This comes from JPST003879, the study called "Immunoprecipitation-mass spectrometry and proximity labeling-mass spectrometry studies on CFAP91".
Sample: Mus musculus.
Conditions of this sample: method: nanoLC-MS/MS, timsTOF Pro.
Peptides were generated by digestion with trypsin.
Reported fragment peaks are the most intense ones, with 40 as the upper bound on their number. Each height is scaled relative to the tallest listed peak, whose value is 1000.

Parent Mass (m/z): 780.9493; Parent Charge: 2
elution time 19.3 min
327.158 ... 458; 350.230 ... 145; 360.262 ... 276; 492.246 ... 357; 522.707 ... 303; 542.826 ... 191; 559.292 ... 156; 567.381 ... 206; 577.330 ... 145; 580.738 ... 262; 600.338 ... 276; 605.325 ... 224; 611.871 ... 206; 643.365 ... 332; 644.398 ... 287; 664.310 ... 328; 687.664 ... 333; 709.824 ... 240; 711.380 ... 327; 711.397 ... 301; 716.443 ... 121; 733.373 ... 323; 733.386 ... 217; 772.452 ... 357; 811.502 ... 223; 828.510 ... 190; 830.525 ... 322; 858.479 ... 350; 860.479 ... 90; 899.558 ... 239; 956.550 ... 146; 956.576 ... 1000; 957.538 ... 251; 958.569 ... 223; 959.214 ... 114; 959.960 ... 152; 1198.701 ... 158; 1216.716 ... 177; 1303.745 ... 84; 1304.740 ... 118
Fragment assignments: y10+ at 956.576; b4+ at 492.246; parent-NH3++ at 772.452; y6+ at 644.398; y9+ at 899.558; b5+ at 605.325; y8-NH3+ at 811.502; b7+ at 733.386; y8+ at 828.510; y12+ at 1216.716; y12-H2O+ at 1198.701; a5+ at 577.330; y13+ 13C at 1304.740; y13+ at 1303.745
Suggested sequence: (+57.02)-LSSFIGAIAIGDLVK
Conf.: leaning, 75%
Alternative assignments: -